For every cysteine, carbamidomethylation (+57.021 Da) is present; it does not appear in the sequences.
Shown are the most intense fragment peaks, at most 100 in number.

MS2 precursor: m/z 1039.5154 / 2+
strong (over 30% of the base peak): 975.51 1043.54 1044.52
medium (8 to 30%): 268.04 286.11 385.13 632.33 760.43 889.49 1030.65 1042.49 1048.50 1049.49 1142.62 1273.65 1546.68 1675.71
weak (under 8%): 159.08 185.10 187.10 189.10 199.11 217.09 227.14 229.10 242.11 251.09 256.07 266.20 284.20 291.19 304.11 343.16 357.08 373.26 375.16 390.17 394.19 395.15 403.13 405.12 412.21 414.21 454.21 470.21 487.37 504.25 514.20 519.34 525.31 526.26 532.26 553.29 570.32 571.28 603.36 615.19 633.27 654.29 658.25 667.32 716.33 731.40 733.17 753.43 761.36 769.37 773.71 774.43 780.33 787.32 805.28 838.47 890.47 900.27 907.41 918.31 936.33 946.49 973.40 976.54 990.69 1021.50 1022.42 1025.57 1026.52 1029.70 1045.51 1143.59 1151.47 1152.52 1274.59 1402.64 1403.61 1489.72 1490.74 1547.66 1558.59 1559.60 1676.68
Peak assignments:
- y2, 284.20
- y3, 412.21
- y4, 525.31
- y5, 654.29
- y6, 753.43
- y7, 889.49
- y8, 946.49
- y9, 1043.54
- y10, 1142.62
- y11, 1273.65
- y12, 1402.64
- y13, 1489.72
- y14, 1546.68
- y15, 1675.71
- y15²⁺, 838.47
- b2, 217.09
- b3, 304.11
- b4, 403.13
- b5, 532.26
- b8, 805.28
- b9, 936.33
- y2-H2O, 266.20
- y3-H2O, 394.19
- y3-NH3, 395.15
- y9-H2O, 1025.57
- b2-H2O, 199.11
- b3-H2O, 286.11
- b4-H2O, 385.13
- b5-H2O, 514.20
- b7-H2O, 658.25
- b8-H2O, 787.32
- b9-H2O, 918.31
- a2, 189.10
- a4, 375.16
- a5, 504.25
- p-H2O²⁺, 1030.65
- y4 13C, 526.26
- y7 13C, 890.47
- y9 13C, 1044.52
- y10 13C, 1143.59
- y11 13C, 1274.59
- y12 13C, 1403.61
- y13 13C, 1490.74
- y14 13C, 1547.66
- y15 13C, 1676.68
ID: DTSVEGSEMVPGK[Label:13C(6)15N(2)]VELQEK[Label:13C(6)15N(2)]
Probability correct: 0.99
Calculated mass: 2077.0220 Da
Mass error: -2.8 ppm
Matched intensity: 57%
Organism: Homo sapiens
Observed mass: 2077.016 Da

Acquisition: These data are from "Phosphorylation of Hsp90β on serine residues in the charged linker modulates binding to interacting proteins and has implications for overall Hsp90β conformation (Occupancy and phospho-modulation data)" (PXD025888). Species of origin: Homo sapiens. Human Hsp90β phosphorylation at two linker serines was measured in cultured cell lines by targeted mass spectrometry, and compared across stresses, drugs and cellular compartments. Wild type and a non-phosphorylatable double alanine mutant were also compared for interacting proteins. Instrument = Orbitrap Fusion. Fragment tolerance: 0.5 m/z.